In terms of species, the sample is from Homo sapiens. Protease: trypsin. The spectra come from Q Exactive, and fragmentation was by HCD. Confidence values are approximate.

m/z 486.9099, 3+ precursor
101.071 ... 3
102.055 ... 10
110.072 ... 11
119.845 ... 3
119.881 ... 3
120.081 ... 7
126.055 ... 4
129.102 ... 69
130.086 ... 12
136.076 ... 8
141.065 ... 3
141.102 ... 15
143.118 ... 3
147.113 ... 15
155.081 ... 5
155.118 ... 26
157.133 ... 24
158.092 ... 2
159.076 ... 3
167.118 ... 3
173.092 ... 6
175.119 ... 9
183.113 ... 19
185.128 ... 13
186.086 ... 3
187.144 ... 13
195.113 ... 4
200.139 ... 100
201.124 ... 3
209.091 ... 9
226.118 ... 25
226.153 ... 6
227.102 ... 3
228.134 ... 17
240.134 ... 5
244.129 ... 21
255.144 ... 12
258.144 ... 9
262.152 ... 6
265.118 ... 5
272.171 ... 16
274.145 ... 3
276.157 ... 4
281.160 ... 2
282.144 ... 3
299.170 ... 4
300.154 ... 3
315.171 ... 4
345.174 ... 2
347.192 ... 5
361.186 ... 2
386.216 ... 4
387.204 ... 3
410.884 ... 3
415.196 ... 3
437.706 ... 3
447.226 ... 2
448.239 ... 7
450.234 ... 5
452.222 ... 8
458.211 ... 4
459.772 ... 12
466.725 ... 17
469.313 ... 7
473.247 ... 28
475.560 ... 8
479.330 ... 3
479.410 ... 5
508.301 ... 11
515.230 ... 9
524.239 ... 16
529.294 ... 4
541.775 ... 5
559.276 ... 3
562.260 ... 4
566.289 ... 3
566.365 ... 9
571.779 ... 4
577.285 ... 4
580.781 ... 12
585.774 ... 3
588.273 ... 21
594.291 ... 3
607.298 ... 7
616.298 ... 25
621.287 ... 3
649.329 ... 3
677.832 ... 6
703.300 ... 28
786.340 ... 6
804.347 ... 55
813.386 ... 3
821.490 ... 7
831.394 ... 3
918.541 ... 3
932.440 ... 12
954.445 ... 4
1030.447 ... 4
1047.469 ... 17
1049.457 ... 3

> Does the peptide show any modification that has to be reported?
No modifications to list.

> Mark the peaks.
y1 175.119
y2 272.171
y3 386.216
y4 473.247
y5 588.273
y6 703.300
y7 804.347
y8 932.440
y8²⁺ 466.725
y9 1047.469
y9²⁺ 524.239
y10²⁺ 580.781
y11²⁺ 616.298
b2 228.134
b3 299.170
y1-NH3 158.092
y2-NH3 255.144
y7-H2O 786.340
y8-NH3²⁺ 458.211
y9-NH3 1030.447
y9-H2O²⁺ 515.230
y10-H2O²⁺ 571.779
y11-H2O²⁺ 607.298
b3-H2O 281.160
b3-NH3 282.144
a2 200.139
int(IA-CO) 157.133
int(IA) 185.128
int(DK) 244.129
int(ALD) 300.154
int(DKT) 345.174

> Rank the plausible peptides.
NIALDKTDDSNPR
Confidence: near certain
Could also be: nothing close